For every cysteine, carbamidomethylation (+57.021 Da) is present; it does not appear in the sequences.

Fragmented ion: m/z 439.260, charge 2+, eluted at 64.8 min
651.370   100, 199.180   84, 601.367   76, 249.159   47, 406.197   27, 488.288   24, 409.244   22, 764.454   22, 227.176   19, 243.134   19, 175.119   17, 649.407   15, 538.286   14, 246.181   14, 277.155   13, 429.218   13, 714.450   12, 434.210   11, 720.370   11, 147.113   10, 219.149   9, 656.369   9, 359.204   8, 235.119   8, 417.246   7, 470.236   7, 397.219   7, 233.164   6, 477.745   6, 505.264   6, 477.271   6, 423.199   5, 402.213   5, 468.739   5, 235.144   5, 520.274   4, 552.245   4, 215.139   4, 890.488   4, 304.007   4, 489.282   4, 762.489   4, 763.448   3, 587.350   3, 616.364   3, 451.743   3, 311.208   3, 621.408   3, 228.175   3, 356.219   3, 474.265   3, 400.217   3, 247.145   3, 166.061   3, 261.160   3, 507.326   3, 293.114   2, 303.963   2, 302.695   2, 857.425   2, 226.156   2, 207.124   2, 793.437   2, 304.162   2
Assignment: YLLALER
Assignment confidence: 0.99
Molecular formula: C41H68N10O11
Monoisotopic mass: 876.5069 Da
Bond coverage: 6 of 6
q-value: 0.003
Measured neutral mass: 876.505 Da
Order not shown by the fragments: none
Fragment matches: y1 = 175.119; y2 = 304.162; y3 = 417.246; y4 = 488.288; y5 = 601.367; y6 = 714.450; b2 = 277.155; y3-NH3 = 400.217; a2 = 249.159

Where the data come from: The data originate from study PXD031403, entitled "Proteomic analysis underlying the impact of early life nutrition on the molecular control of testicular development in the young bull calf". The sample is from Bos taurus. Recorded for this sample: material: testes parenchyma. Proteolysis: trypsin. Instrument: Q Exactive (fragmentation by HCD).